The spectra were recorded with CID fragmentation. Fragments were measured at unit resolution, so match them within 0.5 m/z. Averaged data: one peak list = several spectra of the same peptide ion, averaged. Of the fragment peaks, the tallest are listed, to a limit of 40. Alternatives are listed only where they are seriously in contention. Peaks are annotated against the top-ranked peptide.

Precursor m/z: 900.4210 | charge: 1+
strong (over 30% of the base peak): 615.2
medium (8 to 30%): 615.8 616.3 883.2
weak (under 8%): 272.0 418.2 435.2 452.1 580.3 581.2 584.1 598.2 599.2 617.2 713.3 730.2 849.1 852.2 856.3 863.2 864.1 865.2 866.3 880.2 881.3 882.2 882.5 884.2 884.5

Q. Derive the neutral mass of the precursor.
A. 899.414 Da, obtained as 1 × (m/z − 1.00728).

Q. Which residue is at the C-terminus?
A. The residue is arginine (R).

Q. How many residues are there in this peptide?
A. It has 7 residues.

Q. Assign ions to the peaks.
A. 615.2 is y4, 882.5 is precursor-H2O, 883.2 is precursor-NH3

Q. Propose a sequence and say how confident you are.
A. GLDYYNR - 98%